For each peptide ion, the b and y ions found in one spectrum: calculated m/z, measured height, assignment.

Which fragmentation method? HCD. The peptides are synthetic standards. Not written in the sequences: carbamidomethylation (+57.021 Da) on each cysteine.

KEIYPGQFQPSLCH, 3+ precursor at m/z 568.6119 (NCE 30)
156.077 : 2452 y1
258.145 : 450 b2
258.615 : 61 y4++
307.142 : 2202 y5++
316.107 : 1862 y2
316.176 : 258 b5++
344.687 : 402 b6++
371.171 : 61 y6++
371.229 : 1028 b3
408.716 : 490 b7++
429.191 : 731 y3
444.705 : 47 y7++
482.250 : 400 b8++
516.224 : 996 y4
534.292 : 3538 b4
546.280 : 128 b9++
585.772 : 596 y10++
613.276 : 10000 y5
631.345 : 177 b5
667.303 : 114 y11++
688.366 : 999 b6
741.335 : 190 y6
816.425 : 3804 b7
888.403 : 561 y7
963.493 : 1010 b8
1073.483 : 57 y9
1091.552 : 327 b9

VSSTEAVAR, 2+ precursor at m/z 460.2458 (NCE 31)
175.119 : 1599 y1
187.108 : 3008 b2
246.156 : 1171 y2
323.680 : 127 y6++
345.224 : 1324 y3
416.262 : 4854 y4
545.304 : 4456 y5
646.352 : 3401 y6
733.384 : 10000 y7
820.416 : 9521 y8

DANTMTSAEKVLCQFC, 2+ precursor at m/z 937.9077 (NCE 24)
179.048 : 5498 y1
187.071 : 413 b2
301.114 : 964 b3
326.117 : 10000 y2
402.162 : 3235 b4
454.175 : 3213 y3
533.202 : 1847 b5
574.766 : 182 b11++
614.206 : 7871 y4
631.308 : 737 b12++
634.250 : 1594 b6
711.324 : 889 b13++
721.282 : 477 b7
727.290 : 2456 y5
775.353 : 2957 b14++
792.319 : 738 b8
826.359 : 1400 y6
848.887 : 3813 b15++
921.362 : 1389 b9
954.454 : 2512 y7
1049.457 : 566 b10
1083.496 : 2729 y8
1148.525 : 4412 b11
1154.533 : 2057 y9
1241.565 : 3413 y10
1261.609 : 7695 b12
1342.613 : 5156 y11
1421.640 : 2734 b13
1473.653 : 1456 y12
1549.698 : 3455 b14
1574.701 : 532 y13
1696.767 : 801 b15

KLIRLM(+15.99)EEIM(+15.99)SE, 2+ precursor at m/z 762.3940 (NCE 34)
148.060 : 10000 y1
235.092 : 5542 y2
242.186 : 931 b2
355.270 : 1379 b3
382.128 : 2239 y3
511.371 : 1577 b4
515.292 : 2605 b8++
571.834 : 668 b9++
771.491 : 548 b6

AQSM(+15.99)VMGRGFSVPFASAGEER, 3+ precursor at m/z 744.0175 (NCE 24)
175.119 : 911 y1
200.103 : 1595 b2
287.135 : 458 b3
304.162 : 544 y2
482.230 : 10000 y9++
490.226 : 717 y4
531.764 : 735 y10++
541.250 : 496 b10++
561.263 : 423 y5
584.766 : 891 b11++
634.300 : 595 b12++
648.295 : 1954 y6
719.332 : 2617 y7
783.887 : 1021 y15++
849.407 : 1214 y16++
866.400 : 1451 y8
898.941 : 579 y17++
963.453 : 9595 y9
1015.975 : 3276 y19++
1149.553 : 640 y11
1168.524 : 695 b11
1267.592 : 3950 b12

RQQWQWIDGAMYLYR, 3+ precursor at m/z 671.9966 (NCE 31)
175.119 : 1514 y1
300.156 : 458 b4++
338.182 : 558 y2
364.185 : 431 b5++
413.226 : 1818 b3
451.266 : 712 y3
457.225 : 1323 b6++
599.305 : 2144 b4
599.791 : 364 b9++
614.330 : 4768 y4
727.363 : 8569 b5
745.370 : 2705 y5
816.407 : 1203 y6
873.429 : 4282 y7
913.443 : 4822 b6
988.456 : 10000 y8
1101.540 : 2542 y9
1287.619 : 1152 y10

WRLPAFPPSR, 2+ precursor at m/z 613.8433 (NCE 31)
175.119 : 5088 y1
343.188 : 2720 b2
386.211 : 710 y7++
434.745 : 525 b7++
456.257 : 2903 y4
520.804 : 699 y9++
771.415 : 10000 y7
771.430 : 10000 b6
884.499 : 4719 y8
1052.568 : 721 b9

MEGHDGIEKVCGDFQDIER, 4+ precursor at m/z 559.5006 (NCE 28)
175.119 : 1403 y1
261.090 : 391 b2
304.162 : 2103 y2
330.669 : 339 y5++
417.246 : 3145 y3
476.868 : 1015 b13+++
525.890 : 297 b14+++
532.273 : 10000 y4
627.219 : 333 b6
628.774 : 432 b11++
657.284 : 321 b12++
658.971 : 859 y17+++
660.331 : 2712 y5
701.985 : 1528 y18+++
714.798 : 8706 b13++
740.303 : 972 b7
788.332 : 1862 b14++
869.346 : 507 b8
909.875 : 874 b16++

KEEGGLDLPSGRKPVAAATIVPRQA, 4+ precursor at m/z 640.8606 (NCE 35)
236.137 : 535 y4++
258.145 : 864 b2
374.215 : 430 y3
387.187 : 969 b3
471.267 : 10000 y4
501.230 : 515 b5
570.336 : 6522 y5
614.314 : 1247 b6
683.420 : 3230 y6
729.341 : 5716 b7
768.432 : 806 y23+++
784.468 : 3812 y7
811.478 : 605 y16++
842.425 : 1621 b8
853.465 : 533 b17++
855.505 : 1326 y8
860.005 : 2250 y17++
926.542 : 1128 y9
939.508 : 683 b19++

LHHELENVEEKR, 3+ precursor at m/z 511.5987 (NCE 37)
152.111 : 193 y2++
175.119 : 4941 y1
216.632 : 227 y3++
251.150 : 7051 b2
259.130 : 911 b4++
281.153 : 156 y4++
303.214 : 5146 y2
315.672 : 891 b5++
330.687 : 963 y5++
380.193 : 2925 b6++
387.709 : 512 y6++
388.209 : 3052 b3
432.257 : 4180 y3
437.214 : 1866 b7++
452.230 : 191 y7++
486.749 : 240 b8++
508.772 : 272 y8++
517.252 : 3818 b4
561.299 : 10000 y4
573.293 : 388 y9++
630.336 : 1990 b5
641.823 : 3623 y10++
660.367 : 3586 y5
710.352 : 285 y11++
759.378 : 1615 b6
774.410 : 3530 y6
873.421 : 1704 b7
903.453 : 2159 y7
972.490 : 219 b8
1016.537 : 3074 y8
1145.580 : 2168 y9

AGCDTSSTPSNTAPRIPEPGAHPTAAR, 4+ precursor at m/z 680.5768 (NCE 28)
129.066 : 330 b2
175.119 : 100 y1
258.150 : 111 y5++
289.096 : 1775 b3
326.680 : 311 y6++
390.709 : 53 y8++
404.123 : 1126 b4
418.241 : 33 y4
439.236 : 2871 y9++
490.604 : 107 y14+++
505.171 : 909 b5
514.283 : 74 y15+++
515.294 : 1620 y5
547.966 : 109 y16+++
552.283 : 218 y11++
585.980 : 101 y17+++
592.203 : 342 b6
608.825 : 63 y12++
614.990 : 204 y18+++
647.341 : 10000 y19+++
652.353 : 153 y6
679.235 : 147 b7
681.024 : 2842 y20+++
710.035 : 1968 y21+++
735.402 : 974 y14++
735.671 : 42 b22+++
739.045 : 2517 y22+++
770.921 : 482 y15++
772.728 : 1230 y23+++
780.283 : 132 b8
811.070 : 717 y24+++
821.445 : 352 y16++
877.464 : 312 y9
878.466 : 402 y17++
921.982 : 406 y18++
970.508 : 2576 y19++
1021.032 : 233 y20++
1034.474 : 46 b21++
1064.548 : 337 y21++
1103.559 : 107 y11
1108.064 : 109 y22++

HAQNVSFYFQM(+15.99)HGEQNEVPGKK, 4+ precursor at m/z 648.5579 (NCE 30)
147.113 : 1459 y1
209.103 : 1136 b2
275.208 : 411 y2
275.640 : 804 b5++
319.156 : 2457 b6++
332.229 : 433 y3
337.162 : 640 b3
429.282 : 10000 y4
451.205 : 6025 b4
474.222 : 448 b8++
528.350 : 1084 y5
548.931 : 794 y14+++
550.273 : 2620 b5
603.286 : 927 y15+++
637.305 : 3328 b6
657.393 : 556 y6
681.319 : 401 y17+++
685.330 : 1135 y12++
688.627 : 515 b17+++
749.359 : 1323 y13++
771.436 : 1799 y7
784.374 : 2443 b7
822.894 : 3396 y14++
904.425 : 2390 y15++
947.437 : 1248 b8
967.916 : 508 b16++
977.959 : 1890 y16++
1021.475 : 1427 y17++
1085.559 : 614 y10
1222.617 : 478 y11